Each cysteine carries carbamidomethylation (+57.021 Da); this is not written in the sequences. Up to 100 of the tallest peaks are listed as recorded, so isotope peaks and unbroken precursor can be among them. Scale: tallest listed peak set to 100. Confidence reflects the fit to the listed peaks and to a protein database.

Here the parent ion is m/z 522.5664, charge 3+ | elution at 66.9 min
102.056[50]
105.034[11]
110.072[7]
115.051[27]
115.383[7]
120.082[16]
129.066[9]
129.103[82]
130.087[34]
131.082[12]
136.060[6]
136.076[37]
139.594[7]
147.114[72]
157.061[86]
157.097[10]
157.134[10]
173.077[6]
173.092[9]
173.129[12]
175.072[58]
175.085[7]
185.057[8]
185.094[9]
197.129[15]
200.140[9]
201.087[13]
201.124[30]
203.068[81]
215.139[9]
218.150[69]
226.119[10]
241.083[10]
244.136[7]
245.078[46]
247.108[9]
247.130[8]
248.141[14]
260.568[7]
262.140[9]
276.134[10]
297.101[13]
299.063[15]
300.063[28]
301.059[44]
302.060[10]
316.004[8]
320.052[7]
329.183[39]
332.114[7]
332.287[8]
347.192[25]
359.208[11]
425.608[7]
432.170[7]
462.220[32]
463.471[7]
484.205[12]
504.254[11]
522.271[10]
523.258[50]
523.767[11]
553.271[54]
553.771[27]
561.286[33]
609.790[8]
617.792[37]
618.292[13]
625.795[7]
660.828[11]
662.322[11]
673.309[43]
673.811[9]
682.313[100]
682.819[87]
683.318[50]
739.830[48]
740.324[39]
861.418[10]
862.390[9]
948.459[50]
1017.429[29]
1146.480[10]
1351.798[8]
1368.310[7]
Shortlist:
1. SDEECRDLVDEAK 0.99
Calculated monoisotopic mass: 1564.6675 Da; Mass error: +6.3 ppm; Source protein: Kelch-like protein 20 (KLHL20, Q9Y2M5); Residues: 279-291; Neutral mass: 1564.677 Da
Identified fragments: y11++ = 682.313, y11++ isotope = 682.819, y1-H2O = 129.103, b2 = 203.068, y1 = 147.114, y2 = 218.150, a2 = 175.072, y9++ = 553.271, y11++ 2nd isotope = 683.318, immonium E = 102.056, y12++ = 739.830, internal DE = 245.078, y11-H2O++ = 673.309, y3-H2O = 329.183, y10++ = 617.792, y1-NH3 = 130.087, y5 = 561.286, y4 = 462.220, y2-NH3 = 201.124, y9++ isotope = 553.771, y3 = 347.192, internal EA = 201.087, y10++ isotope = 618.292, y2-H2O = 200.140, y11-H2O++ isotope = 673.811, internal EA-CO = 173.092, b2-H2O = 185.057, b3 = 332.114, internal CRD = 432.170

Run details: The biological source of the sample is Homo sapiens. Sample details: material: colorectal tissue, microdissected cells (FFPE); clinical group: adenoma. Digestion of the proteins employed trypsin. The fragmentation method was HCD.